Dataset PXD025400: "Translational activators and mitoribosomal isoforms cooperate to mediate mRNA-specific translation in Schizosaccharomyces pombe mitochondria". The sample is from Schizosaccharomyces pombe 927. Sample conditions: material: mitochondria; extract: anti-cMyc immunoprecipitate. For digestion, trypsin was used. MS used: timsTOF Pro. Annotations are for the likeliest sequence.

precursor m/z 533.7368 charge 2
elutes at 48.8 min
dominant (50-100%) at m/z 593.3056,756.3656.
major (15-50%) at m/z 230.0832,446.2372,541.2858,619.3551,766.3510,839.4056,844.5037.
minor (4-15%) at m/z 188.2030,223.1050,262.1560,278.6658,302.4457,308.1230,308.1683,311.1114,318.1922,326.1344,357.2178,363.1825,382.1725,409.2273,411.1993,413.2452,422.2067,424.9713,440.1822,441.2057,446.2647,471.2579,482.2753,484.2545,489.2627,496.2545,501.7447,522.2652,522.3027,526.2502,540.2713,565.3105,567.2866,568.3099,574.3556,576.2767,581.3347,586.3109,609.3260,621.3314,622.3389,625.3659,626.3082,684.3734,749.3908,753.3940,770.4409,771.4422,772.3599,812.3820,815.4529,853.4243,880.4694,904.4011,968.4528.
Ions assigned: b(2) (311.1114); internal YFE (440.1822); y(4) (446.2372); y(5)-NH3 (576.2767); y(5) (593.3056); y(6) (756.3656); y(7)-CH4SO (839.4056)
Best candidate: YM[+15.9949]YFEAAR
Reliability: probable, 90%
Modified residues: oxidation on M2; Elemental formula: C49H67N11O14S; Calculated mass: 1065.4590 Da; Mass error: +0.1 ppm; Source protein: CBP3-like protein (cbp3, Q9USK6)